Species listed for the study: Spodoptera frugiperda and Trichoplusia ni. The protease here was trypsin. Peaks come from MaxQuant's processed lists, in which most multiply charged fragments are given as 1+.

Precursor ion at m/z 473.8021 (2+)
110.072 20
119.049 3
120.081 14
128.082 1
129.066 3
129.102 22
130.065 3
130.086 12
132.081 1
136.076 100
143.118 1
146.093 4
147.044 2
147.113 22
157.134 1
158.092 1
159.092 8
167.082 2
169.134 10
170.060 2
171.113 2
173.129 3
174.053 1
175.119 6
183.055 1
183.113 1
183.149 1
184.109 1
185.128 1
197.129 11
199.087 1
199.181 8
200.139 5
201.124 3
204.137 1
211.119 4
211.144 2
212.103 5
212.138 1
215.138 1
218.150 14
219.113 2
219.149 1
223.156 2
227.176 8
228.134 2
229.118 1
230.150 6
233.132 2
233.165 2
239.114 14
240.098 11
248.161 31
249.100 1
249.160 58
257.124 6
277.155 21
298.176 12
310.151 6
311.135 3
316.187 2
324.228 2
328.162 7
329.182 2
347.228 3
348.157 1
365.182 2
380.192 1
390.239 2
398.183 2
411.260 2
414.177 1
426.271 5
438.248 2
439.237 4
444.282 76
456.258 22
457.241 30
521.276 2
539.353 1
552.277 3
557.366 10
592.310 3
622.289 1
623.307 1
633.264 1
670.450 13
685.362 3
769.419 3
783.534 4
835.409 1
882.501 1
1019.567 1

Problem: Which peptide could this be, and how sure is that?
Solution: YLLIPVTK
Probability correct: 99%

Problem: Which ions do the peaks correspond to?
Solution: y1-H2O = 129.102 | y1-NH3 = 130.086 | Imm-Y = 136.076 | y1 = 147.113 | int. PV-CO = 169.134 | int. VT-CO = 173.129 | int. VT-H2O = 183.113 | int. IP-CO = 183.149 | int. PV = 197.129 | int. LL-CO = 199.181 | int. VT = 201.124 | int. IP = 211.144 | int. LL = 227.176 | y2-H2O = 230.150 | y2 = 248.161 | a2 = 249.160 | b2 = 277.155 | int. PVT = 298.176 | int. LIP = 324.228 | y3 = 347.228 | b3 = 390.239 | int. IPVT = 411.260 | y4-H2O = 426.271 | y4 = 444.282 | y5-H2O = 539.353 | y5 = 557.366 | y6 = 670.450 | y7 = 783.534

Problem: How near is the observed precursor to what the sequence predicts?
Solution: A theoretical m/z of 473.8022 puts the error at -0.3 ppm.